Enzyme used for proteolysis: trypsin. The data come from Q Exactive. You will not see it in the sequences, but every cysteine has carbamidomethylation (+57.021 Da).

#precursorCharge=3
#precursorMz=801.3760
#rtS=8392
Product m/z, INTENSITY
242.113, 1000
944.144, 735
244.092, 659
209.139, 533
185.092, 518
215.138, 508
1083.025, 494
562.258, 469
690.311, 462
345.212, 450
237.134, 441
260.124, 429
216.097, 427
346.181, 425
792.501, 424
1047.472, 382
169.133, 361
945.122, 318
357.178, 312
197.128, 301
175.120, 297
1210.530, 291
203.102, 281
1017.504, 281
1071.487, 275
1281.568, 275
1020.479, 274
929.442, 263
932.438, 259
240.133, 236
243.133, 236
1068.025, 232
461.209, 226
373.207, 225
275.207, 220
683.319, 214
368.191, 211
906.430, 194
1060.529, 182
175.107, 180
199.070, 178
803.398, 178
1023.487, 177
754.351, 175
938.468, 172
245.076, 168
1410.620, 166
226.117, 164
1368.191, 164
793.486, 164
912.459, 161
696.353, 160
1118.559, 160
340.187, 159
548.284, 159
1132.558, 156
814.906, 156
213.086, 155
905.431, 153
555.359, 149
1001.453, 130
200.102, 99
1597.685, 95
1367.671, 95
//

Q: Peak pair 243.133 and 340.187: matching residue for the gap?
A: The match is proline (P): gap 97.054, residue mass 97.053.

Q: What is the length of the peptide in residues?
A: Number of residues: 21.

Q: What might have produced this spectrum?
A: ELPVPAAQWEAYDELQTDGNR
Match confidence: good, 90%

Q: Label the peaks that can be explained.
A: 175.120 [y(1)] | 215.138 [a(2)] | 240.133 [PAA internal] | 243.133 [b(2)] | 340.187 [b(3)] | 346.181 [y(3)] | 368.191 [PAAQ internal] | 461.209 [y(4)] | 562.258 [y(5)] | 690.311 [y(6)] | 803.398 [y(7)] | 932.438 [y(8)] | 1047.472 [y(9)] | 1071.487 [y(19)-H2O^2] | 1210.530 [y(10)] | 1281.568 [y(11)] | 1410.620 [y(12)]